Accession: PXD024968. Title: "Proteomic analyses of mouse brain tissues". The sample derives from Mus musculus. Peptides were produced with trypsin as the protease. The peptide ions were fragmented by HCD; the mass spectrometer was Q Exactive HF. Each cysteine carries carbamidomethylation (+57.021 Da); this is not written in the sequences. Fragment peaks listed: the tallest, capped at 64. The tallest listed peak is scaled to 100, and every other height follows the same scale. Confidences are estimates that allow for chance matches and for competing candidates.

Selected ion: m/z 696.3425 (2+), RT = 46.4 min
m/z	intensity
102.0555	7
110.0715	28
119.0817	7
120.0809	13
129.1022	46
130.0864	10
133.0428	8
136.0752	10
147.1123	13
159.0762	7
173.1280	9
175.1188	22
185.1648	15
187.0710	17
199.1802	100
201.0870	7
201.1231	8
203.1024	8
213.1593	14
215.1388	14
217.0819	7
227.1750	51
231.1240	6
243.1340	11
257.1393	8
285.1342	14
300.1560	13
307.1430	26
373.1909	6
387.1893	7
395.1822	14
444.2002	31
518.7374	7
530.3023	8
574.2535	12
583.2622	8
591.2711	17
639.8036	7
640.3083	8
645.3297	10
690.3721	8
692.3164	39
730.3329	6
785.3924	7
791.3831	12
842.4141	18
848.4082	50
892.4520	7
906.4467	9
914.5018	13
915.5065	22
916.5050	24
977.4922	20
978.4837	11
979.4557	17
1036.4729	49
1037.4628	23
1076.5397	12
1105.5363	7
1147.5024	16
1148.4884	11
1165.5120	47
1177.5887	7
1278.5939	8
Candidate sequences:
* ILEGMGVTFHCK [99%]
Molecular formula: C61H98N16O17S2
Calculated mass: 1390.6737 Da
Matched intensity: 69%
Bonds covered: 11 of 11
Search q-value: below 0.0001
Protein match: Titin (Ttn, A2ASS6)
Location: 1304-1315
Organism: Mus musculus
Measured neutral mass: 1390.670 Da
Labelled peaks: 147.1123 = y1 | 307.1430 = y2 | 444.2002 = y3 | 591.2711 = y4 | 692.3164 = y5 | 791.3831 = y6 | 848.4082 = y7 | 979.4557 = y8 | 1036.4729 = y9 | 518.7374 = y9++ | 1165.5120 = y10 | 583.2622 = y10++ | 1278.5939 = y11 | 639.8036 = y11++ | 227.1750 = b2 | 129.1022 = y1-H2O | 130.0864 = y1-NH3 | 387.1893 = y6-H2O++ | 1147.5024 = y10-H2O | 1148.4884 = y10-NH3 | 199.1802 = a2 | 159.0762 = int EG-CO | 173.1280 = int VT-CO | 187.0710 = int EG | 201.1231 = int VT | 215.1388 = int LE-CO | 243.1340 = int LE | 257.1393 = int FH-CO | 285.1342 = int FH | 300.1560 = int LEG | 102.0555 = Imm-E | 110.0715 = Imm-H | 120.0809 = Imm-F | 133.0428 = Imm-C(cam) | 640.3083 = y11++ isotope